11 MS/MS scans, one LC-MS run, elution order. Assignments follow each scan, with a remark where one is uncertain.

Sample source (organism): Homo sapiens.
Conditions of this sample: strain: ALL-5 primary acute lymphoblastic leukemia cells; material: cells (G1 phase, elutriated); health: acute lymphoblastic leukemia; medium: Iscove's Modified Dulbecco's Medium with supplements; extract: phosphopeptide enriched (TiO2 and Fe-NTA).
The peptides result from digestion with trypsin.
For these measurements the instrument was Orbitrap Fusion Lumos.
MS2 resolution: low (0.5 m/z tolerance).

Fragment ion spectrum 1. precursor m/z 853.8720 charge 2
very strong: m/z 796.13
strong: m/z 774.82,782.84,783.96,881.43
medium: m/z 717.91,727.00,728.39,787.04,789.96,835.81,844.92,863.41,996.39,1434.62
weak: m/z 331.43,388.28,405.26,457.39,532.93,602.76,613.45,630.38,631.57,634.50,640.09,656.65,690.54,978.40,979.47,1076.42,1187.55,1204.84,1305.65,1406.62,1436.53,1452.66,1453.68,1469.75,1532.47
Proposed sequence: [+229.1629]-TGS[+79.9663]RDC[+57.0215]STQTER [0.90]; [+229.1629]-T[+79.9663]GSRDC[+57.0215]STQTER [0.05]
The doubt is over which residue is modified.
Mods: a TMT 6/10/11-plex tag on the N-terminus, phosphorylation on S3 and carbamidomethylation on C6
Formula: C59[13C]4H109N21[15N]O29PS
Calculated monoisotopic mass: 1705.7294 Da
Precursor mass error: +0.0 ppm
Peaks accounted for (first sequence):
m/z 405.26: y3
m/z 457.39: b3-H3PO4
m/z 613.45: b4-H3PO4
m/z 717.91: b11-H3PO4^2+
m/z 728.39: b5-H3PO4
m/z 844.92: parent-H2O^2+
m/z 863.41: y7-H2O
m/z 881.43: y7
m/z 978.40: y8-H2O
m/z 996.39: y8
m/z 1076.42: b8-H3PO4
m/z 1305.65: b10-H3PO4
m/z 1434.62: b11-H3PO4
m/z 1532.47: b11

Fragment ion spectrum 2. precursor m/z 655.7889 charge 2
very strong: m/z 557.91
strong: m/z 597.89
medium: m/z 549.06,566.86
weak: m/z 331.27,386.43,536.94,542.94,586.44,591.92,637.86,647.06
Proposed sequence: [+229.1629]-RSIS[+79.9663]ESS[+79.9663]R [0.30]; [+229.1629]-RSIS[+79.9663]ES[+79.9663]SR [0.30]; [+229.1629]-RSISES[+79.9663]S[+79.9663]R [0.10]; [+229.1629]-RS[+79.9663]ISESS[+79.9663]R [0.10]
The doubt is over which residue is modified.
Peaks accounted for (first sequence):
m/z 331.27: y3-H3PO4
m/z 557.91: y4
m/z 586.44: b3
m/z 647.06: parent-H2O^2+

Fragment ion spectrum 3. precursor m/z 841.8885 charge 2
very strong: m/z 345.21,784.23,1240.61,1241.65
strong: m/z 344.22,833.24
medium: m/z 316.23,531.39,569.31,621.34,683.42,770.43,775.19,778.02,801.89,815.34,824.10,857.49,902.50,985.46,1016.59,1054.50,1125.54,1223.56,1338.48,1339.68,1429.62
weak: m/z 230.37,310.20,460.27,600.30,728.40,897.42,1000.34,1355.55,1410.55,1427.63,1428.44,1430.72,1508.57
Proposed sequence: [+229.1629]-NPQNSSQS[+79.9663]ADGLR [0.99]
Mods: a TMT 6/10/11-plex tag on the N-terminus and phosphorylation on S8
Formula: C61[13C]4H109N21[15N]O28P
Calculated monoisotopic mass: 1681.7624 Da
Precursor mass error: +0.0 ppm
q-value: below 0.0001
Peaks accounted for:
m/z 316.23: a1
m/z 344.22: b1
m/z 345.21: y3
m/z 460.27: y4
m/z 531.39: y5
m/z 569.31: b3
m/z 600.30: y6-H3PO4
m/z 621.34: y12-H3PO4^2+
m/z 683.42: b4
m/z 728.40: y7-H3PO4
m/z 770.43: b5
m/z 815.34: y8-H3PO4
m/z 833.24: parent-H2O^2+
m/z 857.49: b6
m/z 902.50: y9-H3PO4
m/z 985.46: b7
m/z 1000.34: y9
m/z 1016.59: y10-H3PO4
m/z 1054.50: b8-H3PO4
m/z 1125.54: b9-H3PO4
m/z 1223.56: b9
m/z 1240.61: b10-H3PO4
m/z 1338.48: b10
m/z 1508.57: b12

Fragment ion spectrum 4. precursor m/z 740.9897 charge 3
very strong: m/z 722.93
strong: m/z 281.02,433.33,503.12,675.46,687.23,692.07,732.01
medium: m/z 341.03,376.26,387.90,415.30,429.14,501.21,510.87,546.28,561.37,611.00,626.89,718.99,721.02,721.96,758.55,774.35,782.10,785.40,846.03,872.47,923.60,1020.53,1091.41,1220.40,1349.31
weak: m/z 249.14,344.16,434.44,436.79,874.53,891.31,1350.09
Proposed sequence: [+229.1629]-ESDGASDEAEESGS[+79.9663]QGK[+229.1629] [0.98]
Mods: a TMT 6/10/11-plex tag on the N-terminus, phosphorylation on S14 and a TMT 6/10/11-plex tag on K17
Formula: C79[13C]8H140N21[15N]2O42P
Calculated monoisotopic mass: 2219.9473 Da
Precursor mass error: -0.0 ppm
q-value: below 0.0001
Peaks accounted for:
m/z 281.02: y3^2+ or b3^2+
m/z 344.16: y5-H3PO4^2+
m/z 376.26: y1
m/z 387.90: y6-H3PO4^2+
m/z 415.30: y2-H2O
m/z 433.33: y2
m/z 434.44: y2 13C
m/z 436.79: y6^2+
m/z 501.21: y7^2+
m/z 510.87: b8^2+
m/z 546.28: b9^2+
m/z 611.00: b10^2+
m/z 675.46: b11^2+
m/z 718.99: b12^2+
m/z 722.93: y11^2+
m/z 774.35: y6-H3PO4
m/z 785.40: y5
m/z 846.03: b15-H3PO4^2+
m/z 872.47: y6
m/z 874.53: b16-H3PO4^2+
m/z 891.31: b7
m/z 923.60: b16^2+
m/z 1020.53: b8
m/z 1091.41: b9
m/z 1220.40: b10

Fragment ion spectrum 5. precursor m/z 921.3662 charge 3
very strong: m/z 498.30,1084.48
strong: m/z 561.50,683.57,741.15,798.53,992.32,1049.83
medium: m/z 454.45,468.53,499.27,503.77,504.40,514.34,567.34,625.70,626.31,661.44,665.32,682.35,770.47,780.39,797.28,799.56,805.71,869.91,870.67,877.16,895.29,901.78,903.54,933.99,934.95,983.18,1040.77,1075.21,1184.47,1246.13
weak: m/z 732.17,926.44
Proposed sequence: [+229.1629]-HFFHHADEDDEEEDDS[+79.9663]PPER [0.99]
Mods: a TMT 6/10/11-plex tag on the N-terminus and phosphorylation on S16
Formula: C111[13C]4H158N30[15N]O47P
Calculated monoisotopic mass: 2761.0769 Da
Precursor mass error: -0.0 ppm
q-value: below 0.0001
Peaks accounted for:
m/z 468.53: b5^2+
m/z 498.30: y4
m/z 499.27: y4 13C
m/z 514.34: b2
m/z 561.50: b7^2+
m/z 567.34: y5-H3PO4
m/z 661.44: b3
m/z 665.32: y5
m/z 682.35: y6-H3PO4
m/z 683.57: b9^2+
m/z 741.15: b10^2+
m/z 770.47: a4
m/z 797.28: y7-H3PO4
m/z 798.53: b4
m/z 799.56: b4 13C
m/z 805.71: b11^2+
m/z 869.91: b12^2+ or y14-H2O^2+
m/z 895.29: y7
m/z 926.44: y8-H3PO4
m/z 933.99: y16-H3PO4^2+
m/z 983.18: y16^2+ or b14-H2O^2+
m/z 992.32: b14^2+
m/z 1049.83: b15^2+
m/z 1184.47: y10-H3PO4

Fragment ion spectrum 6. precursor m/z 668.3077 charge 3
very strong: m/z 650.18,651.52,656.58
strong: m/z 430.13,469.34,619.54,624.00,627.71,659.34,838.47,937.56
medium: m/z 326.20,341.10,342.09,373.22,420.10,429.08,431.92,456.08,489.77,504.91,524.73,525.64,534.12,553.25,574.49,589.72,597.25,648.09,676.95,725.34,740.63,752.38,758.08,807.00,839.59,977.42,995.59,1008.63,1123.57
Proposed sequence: [+229.1629]-NDS[+79.9663]VIVADQTPT[+79.9663]PTR [0.90]; [+229.1629]-NDS[+79.9663]VIVADQTPTPT[+79.9663]R [0.05]
The doubt is over which residue is modified.
Mods: a TMT 6/10/11-plex tag on the N-terminus, phosphorylation on S3 and phosphorylation on T12
Formula: C75[13C]4H134N21[15N]O34P2
Calculated monoisotopic mass: 2001.9013 Da
Precursor mass error: +0.0 ppm
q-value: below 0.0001
Peaks accounted for (first sequence):
m/z 326.20: y5^2+
m/z 373.22: y3
m/z 431.92: y7-H2O^2+
m/z 456.08: b7-H3PO4^2+
m/z 469.34: b6^2+
m/z 504.91: b7^2+
m/z 534.12: y9^2+
m/z 553.25: b8-H2O^2+ or y5-H3PO4
m/z 574.49: y10-H2O^2+
m/z 651.52: y5
m/z 725.34: b4
m/z 740.63: b5-H3PO4
m/z 752.38: y6
m/z 807.00: b12-H2O^2+
m/z 838.47: b5
m/z 937.56: b6
m/z 977.42: y8-H2O
m/z 995.59: y8
m/z 1008.63: b7
m/z 1123.57: b8

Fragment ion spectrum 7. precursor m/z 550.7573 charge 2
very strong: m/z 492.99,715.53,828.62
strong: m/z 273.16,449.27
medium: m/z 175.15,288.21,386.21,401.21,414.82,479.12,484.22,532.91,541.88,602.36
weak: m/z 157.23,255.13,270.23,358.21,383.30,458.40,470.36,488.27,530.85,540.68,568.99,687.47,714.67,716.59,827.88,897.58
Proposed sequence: [+229.1629]-EENLISS[+79.9663] [0.65]; [+229.1629]-EENLLS[+79.9663]S [0.25]; [+229.1629]-EENLIS[+79.9663]S [0.10]
Peaks accounted for (first sequence):
m/z 175.15: y2-H3PO4
m/z 255.13: y2-H2O
m/z 273.16: y2
m/z 288.21: y3-H3PO4
m/z 386.21: y3
m/z 401.21: y4-H3PO4
m/z 470.36: b2-H2O
m/z 488.27: b2
m/z 541.88: parent-H2O^2+
m/z 602.36: b3
m/z 687.47: a4
m/z 715.53: b4
m/z 716.59: b4 13C
m/z 828.62: b5
m/z 897.58: b6-H2O

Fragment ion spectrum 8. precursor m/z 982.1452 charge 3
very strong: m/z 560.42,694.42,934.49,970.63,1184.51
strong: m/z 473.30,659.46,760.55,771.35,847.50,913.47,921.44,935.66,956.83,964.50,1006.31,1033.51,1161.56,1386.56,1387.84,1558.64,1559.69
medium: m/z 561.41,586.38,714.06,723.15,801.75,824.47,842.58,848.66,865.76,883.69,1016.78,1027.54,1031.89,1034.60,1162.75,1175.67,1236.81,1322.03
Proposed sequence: [+229.1629]-SSS[+79.9663]LSAANTSQTNPQGAVSSTVSGLQR [0.35]; [+229.1629]-SS[+79.9663]SLSAANTSQTNPQGAVSSTVSGLQR [0.30]; [+229.1629]-S[+79.9663]SSLSAANTSQTNPQGAVSSTVSGLQR [0.20]; [+229.1629]-SSSLS[+79.9663]AANTSQTNPQGAVSSTVSGLQR [0.10]
The doubt is over which residue is modified.
Peaks accounted for (first sequence):
m/z 473.30: y4
m/z 560.42: y5
m/z 561.41: y5 13C
m/z 586.38: b4-H3PO4
m/z 659.46: y6
m/z 723.15: b12^2+
m/z 760.55: y7
m/z 771.35: b5
m/z 801.75: y16^2+
m/z 824.47: b6-H2O
m/z 842.58: b6
m/z 847.50: y8
m/z 848.66: y8 13C
m/z 865.76: y17^2+
m/z 883.69: b15-H2O^2+
m/z 913.47: b7
m/z 934.49: y9
m/z 935.66: y9 13C
m/z 956.83: b17^2+
m/z 1006.31: b18^2+
m/z 1016.78: y20^2+
m/z 1027.54: b8
m/z 1033.51: y10
m/z 1034.60: y10 13C
m/z 1161.56: y12
m/z 1162.75: y12 13C
m/z 1236.81: b23^2+
m/z 1322.03: b25^2+
m/z 1386.56: y14
m/z 1558.64: b13
m/z 1559.69: b13 13C

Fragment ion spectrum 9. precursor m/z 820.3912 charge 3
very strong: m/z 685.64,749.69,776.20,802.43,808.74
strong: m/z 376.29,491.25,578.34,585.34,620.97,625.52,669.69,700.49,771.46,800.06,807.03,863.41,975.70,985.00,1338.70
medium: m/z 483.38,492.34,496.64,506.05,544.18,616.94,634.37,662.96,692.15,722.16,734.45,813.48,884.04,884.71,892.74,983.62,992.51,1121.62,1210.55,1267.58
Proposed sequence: [+229.1629]-LEEVLS[+79.9663]TEGAEENGNSDK[+229.1629] [0.90]; [+229.1629]-LEEVLST[+79.9663]EGAEENGNSDK[+229.1629] [0.10]
The doubt is over which residue is modified.
Mods: a TMT 6/10/11-plex tag on the N-terminus, phosphorylation on S6 and a TMT 6/10/11-plex tag on K18
Formula: C93[13C]8H166N23[15N]2O43P
Calculated monoisotopic mass: 2458.1518 Da
Precursor mass error: -0.0 ppm
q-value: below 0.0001
Peaks accounted for (first sequence):
m/z 376.29: y1
m/z 491.25: y2
m/z 578.34: y3
m/z 585.34: b9-H3PO4^2+
m/z 620.97: b10-H3PO4^2+
m/z 625.52: y10^2+ or b9-H2O^2+
m/z 634.37: b9^2+
m/z 669.69: b10^2+
m/z 685.64: b11-H3PO4^2+
m/z 700.49: b4
m/z 734.45: b11^2+
m/z 807.03: b13-H3PO4^2+
m/z 813.48: b5
m/z 863.41: y6
m/z 884.71: b14^2+
m/z 892.74: b15-H3PO4^2+
m/z 983.62: b7-H3PO4
m/z 985.00: b16^2+
m/z 992.51: y7
m/z 1121.62: y8
m/z 1210.55: b8
m/z 1267.58: b9
m/z 1338.70: b10

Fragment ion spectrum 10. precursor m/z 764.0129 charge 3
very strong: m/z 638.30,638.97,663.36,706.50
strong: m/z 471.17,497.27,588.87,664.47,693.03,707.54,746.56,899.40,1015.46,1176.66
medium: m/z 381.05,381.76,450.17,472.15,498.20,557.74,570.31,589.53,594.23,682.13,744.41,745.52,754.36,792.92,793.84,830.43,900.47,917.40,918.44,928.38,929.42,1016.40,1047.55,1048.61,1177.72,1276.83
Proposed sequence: [+229.1629]-ISYIPDEEVSS[+79.9663]PS[+79.9663]PPQR [0.98]
Mods: a TMT 6/10/11-plex tag on the N-terminus, phosphorylation on S11 and phosphorylation on S13
Formula: C91[13C]4H151N22[15N]O38P2
Calculated monoisotopic mass: 2289.0170 Da
Precursor mass error: -0.1 ppm
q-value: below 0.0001
Peaks accounted for:
m/z 497.27: y4
m/z 498.20: y4 13C
m/z 557.74: y9^2+
m/z 588.87: b8^2+
m/z 638.30: b9^2+
m/z 663.36: y6-H3PO4
m/z 682.13: b10^2+
m/z 706.50: b4
m/z 707.54: b4 13C
m/z 744.41: y12^2+ or y6-NH3
m/z 792.92: y13^2+
m/z 830.43: y7-H3PO4
m/z 917.40: y8-H3PO4
m/z 918.44: b6
m/z 928.38: y7
m/z 929.42: y7 13C
m/z 1015.46: y8
m/z 1016.40: y8 13C
m/z 1047.55: b7
m/z 1048.61: b7 13C
m/z 1176.66: b8
m/z 1177.72: b8 13C

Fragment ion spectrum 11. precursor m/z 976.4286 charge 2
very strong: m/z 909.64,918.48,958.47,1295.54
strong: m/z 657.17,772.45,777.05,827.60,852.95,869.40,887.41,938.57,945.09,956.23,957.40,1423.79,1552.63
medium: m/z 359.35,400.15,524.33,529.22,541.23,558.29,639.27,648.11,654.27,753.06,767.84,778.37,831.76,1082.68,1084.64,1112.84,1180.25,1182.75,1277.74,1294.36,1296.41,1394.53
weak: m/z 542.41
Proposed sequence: [+229.1629]-EAQTLDS[+79.9663]QIQETS[+79.9663]I [0.95]
Mods: a TMT 6/10/11-plex tag on the N-terminus, phosphorylation on S7 and phosphorylation on S13
Formula: C72[13C]4H129N18[15N]O36P2
Calculated monoisotopic mass: 1950.8427 Da
Precursor mass error: -0.0 ppm
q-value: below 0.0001
Peaks accounted for:
m/z 359.35: b1
m/z 400.15: y3
m/z 529.22: y4
m/z 541.23: b3-NH3
m/z 558.29: b3
m/z 639.27: y5-H2O
m/z 657.17: y5
m/z 772.45: b5
m/z 869.40: b6-H2O
m/z 887.41: b6
m/z 1084.64: b8-H3PO4
m/z 1180.25: y9
m/z 1295.54: b9
m/z 1394.53: y11
m/z 1423.79: b10
m/z 1552.63: b11